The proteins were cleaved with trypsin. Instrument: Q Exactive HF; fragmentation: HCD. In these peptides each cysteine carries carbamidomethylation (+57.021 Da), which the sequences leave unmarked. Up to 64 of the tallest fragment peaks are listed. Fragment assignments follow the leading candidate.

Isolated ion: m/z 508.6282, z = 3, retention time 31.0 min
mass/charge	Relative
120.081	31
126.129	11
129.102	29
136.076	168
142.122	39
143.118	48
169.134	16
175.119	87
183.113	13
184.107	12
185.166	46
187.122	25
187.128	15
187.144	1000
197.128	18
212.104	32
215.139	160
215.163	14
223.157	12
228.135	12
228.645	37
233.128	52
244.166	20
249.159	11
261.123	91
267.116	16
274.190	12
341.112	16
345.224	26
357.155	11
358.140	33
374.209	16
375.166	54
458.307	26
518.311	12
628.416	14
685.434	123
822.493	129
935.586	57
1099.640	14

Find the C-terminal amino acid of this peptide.
R, that is, arginine.

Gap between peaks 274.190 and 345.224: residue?
That is a gap of 71.034, so it matches alanine (A) (residue mass 71.037).

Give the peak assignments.
187.144 -> a2 | 136.076 -> Imm-Y | 215.139 -> b2 | 822.493 -> y8 | 685.434 -> y7 | 261.123 -> int PY | 175.119 -> y1 | 935.586 -> y9 | 375.166 -> int NPY | 233.128 -> int PY-28 | 212.104 -> int NP | 458.307 -> y4 | 345.224 -> y3 | 197.128 -> b2-18 | 374.209 -> int PYI | 628.416 -> y6 | 274.190 -> y2 | 228.135 -> int LN | 184.107 -> int NP-28

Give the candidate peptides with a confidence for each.
TLNPYIHGGILAVR [secure, 99%]

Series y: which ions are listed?
y1, y2, y3, y4, y6, y7, y8 and y9.